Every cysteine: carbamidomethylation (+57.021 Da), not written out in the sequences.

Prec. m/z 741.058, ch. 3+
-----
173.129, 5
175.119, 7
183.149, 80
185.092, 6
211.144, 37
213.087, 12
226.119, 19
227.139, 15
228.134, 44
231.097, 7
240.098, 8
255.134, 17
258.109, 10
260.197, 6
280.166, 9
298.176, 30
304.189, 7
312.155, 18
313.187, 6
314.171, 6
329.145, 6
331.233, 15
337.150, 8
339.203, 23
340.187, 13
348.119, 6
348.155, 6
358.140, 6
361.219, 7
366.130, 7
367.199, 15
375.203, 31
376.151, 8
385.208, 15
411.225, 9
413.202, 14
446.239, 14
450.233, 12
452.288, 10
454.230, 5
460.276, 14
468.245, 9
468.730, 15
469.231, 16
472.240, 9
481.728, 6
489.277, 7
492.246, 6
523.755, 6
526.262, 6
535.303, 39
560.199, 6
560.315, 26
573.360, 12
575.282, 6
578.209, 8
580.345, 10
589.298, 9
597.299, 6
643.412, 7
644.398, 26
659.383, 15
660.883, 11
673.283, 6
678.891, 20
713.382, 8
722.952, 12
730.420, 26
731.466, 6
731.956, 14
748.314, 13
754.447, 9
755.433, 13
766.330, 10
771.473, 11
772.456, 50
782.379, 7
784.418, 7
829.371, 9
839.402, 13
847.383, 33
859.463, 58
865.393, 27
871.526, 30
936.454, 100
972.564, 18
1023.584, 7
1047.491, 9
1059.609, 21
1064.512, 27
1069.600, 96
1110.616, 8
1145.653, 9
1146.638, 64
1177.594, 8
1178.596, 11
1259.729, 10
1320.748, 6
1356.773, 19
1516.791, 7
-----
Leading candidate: ETYN[Deamidated]SLGVPISSTVQAIQ[Deamidated]AIK, fairly confident
Calculated monoisotopic mass: 2220.1525 Da; Intensity explained: 31%; Bond coverage: 14 of 20; Organism: Synechocystis sp.
Ions assigned: 213.087 b2-H2O; 231.097 b2; 260.197 y2; 280.166 int. PIS-H2O; 298.176 int. PIS; 313.187 int. QAI; 314.171 int. AIQ[Deamidated]; 331.233 y3; 348.119 int. YN[Deamidated]S-H2O; 366.130 int. YN[Deamidated]S; 376.151 b3-H2O; 385.208 int. PISS; 460.276 y4; 573.360 y5; 578.209 b5-H2O; 644.398 y6; 678.891 y13^2; 748.314 b7-H2O; 755.433 y7-NH3; 766.330 b7; 772.456 y7; 847.383 b8-H2O; 865.393 b8; 871.526 y8; 972.564 y9; 1059.609 y10; 1146.638 y11; 1259.729 y12; 1356.773 y13

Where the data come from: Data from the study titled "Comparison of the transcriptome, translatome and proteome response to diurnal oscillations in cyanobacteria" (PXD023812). This sample is of Synechocystis sp. PCC 6803 substr. GT-I origin. Bead-beating lysis in 8 M urea/TEAB, DTT/CAA reduction-alkylation, Lys-C then trypsin digestion, C18 Sep-Pak cleanup; nanoLC on 50 cm C18 column, 90 min gradient, Q Exactive HF data-dependent Top 8 acquisition. Sample details: strain: PCC 6803 substrain GT-I; material: cells; medium: BG-11; setting: turbidostat photobioreactor, artificial day-night light regime, 7% CO2. The proteins had been digested by trypsin. Instrument: Q Exactive HF; fragmentation: HCD.